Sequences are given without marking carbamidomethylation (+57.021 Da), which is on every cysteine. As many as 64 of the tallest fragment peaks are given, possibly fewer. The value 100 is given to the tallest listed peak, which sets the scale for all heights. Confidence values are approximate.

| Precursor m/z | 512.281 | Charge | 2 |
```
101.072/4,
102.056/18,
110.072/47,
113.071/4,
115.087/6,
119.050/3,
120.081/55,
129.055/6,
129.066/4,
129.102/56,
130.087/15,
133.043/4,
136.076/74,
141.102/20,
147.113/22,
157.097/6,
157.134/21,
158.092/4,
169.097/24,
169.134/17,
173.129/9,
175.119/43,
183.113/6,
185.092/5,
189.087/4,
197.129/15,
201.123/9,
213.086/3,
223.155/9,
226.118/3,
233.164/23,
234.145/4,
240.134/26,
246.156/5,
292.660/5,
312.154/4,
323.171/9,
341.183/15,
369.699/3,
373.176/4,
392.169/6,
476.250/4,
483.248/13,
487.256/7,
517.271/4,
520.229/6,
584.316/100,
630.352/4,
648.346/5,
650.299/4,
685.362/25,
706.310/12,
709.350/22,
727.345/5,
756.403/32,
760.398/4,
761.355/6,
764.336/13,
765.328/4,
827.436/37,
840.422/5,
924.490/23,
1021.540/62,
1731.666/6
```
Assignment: VPAATPPGASR
Probability correct: 98%
Competing matches: nothing close
Molecular formula: C44H74N14O14 | Matched intensity: 35% | Bonds covered: 6 of 10 | Residues the ladder does not order: P6-S10
Peaks accounted for: y1-17 at 158.092; a2 at 169.134; y1 at 175.119; b2 at 197.129; int(PGA) at 226.118; int(PAA) at 240.134; y6^2 at 292.660; int(PPGA) at 323.171; int(PAAT) at 341.183; y8-18^2 at 369.699; y6 at 584.316; y7 at 685.362; y8 at 756.403; y9 at 827.436; y10 at 924.490

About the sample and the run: Sample origin: Trypanosoma brucei. The digesting enzyme was trypsin. Acquisition was done on Q Exactive. Charge deconvolution was applied to those fragments whose charge was readable.